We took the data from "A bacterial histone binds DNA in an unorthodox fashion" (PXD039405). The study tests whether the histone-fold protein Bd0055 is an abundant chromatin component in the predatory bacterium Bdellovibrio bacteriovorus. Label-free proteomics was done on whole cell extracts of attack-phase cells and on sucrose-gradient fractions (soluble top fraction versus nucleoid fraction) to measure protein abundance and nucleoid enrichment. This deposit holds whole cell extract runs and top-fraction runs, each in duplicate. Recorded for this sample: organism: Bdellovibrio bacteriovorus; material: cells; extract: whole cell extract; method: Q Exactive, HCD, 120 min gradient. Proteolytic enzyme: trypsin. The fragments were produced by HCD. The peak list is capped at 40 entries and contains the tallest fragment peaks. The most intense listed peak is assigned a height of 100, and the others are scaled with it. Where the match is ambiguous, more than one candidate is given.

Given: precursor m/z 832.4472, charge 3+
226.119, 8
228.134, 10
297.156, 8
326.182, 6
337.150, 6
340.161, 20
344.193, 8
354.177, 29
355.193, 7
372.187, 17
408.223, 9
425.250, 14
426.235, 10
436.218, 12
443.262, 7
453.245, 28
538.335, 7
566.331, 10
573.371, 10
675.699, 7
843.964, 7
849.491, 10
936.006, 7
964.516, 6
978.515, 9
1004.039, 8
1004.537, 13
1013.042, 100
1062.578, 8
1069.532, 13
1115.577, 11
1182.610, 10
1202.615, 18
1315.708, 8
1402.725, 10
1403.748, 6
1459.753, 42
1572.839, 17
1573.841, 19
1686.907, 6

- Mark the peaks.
  573.371 → y5
849.491 → y7
425.250 → y7++
978.515 → y8
1115.577 → y9
1202.615 → y10
1315.708 → y11
1402.725 → y12
1459.753 → y13
1572.839 → y14
936.006 → y17++
964.516 → y18++
1013.042 → y19++
1062.578 → y20++
372.187 → b5
1004.039 → y19-H2O++
1004.537 → y19-NH3++
226.119 → b3-H2O
354.177 → b5-H2O
453.245 → b6-H2O
344.193 → a5
228.134 → int. VGA
340.161 → int. PGGQ
566.331 → int. PGGQLL
1573.841 → y14 iso1

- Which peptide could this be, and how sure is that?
  GSVGAVPGGQLLGSLSHEFEALLTR - confident

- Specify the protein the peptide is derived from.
  histidine kinase (cheA, Q6MQA1, Bdellovibrio bacteriovorus), residues 71 to 95.

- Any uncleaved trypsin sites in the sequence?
  None were missed.

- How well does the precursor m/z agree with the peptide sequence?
  Referenced to the computed m/z of 832.4466, the error is +0.7 ppm.

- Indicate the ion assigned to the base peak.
  The signal at m/z 1013.042 corresponds to y19++, namely the last 19 residues (PGGQLLGSLSHEFEALLTR), charge 2+.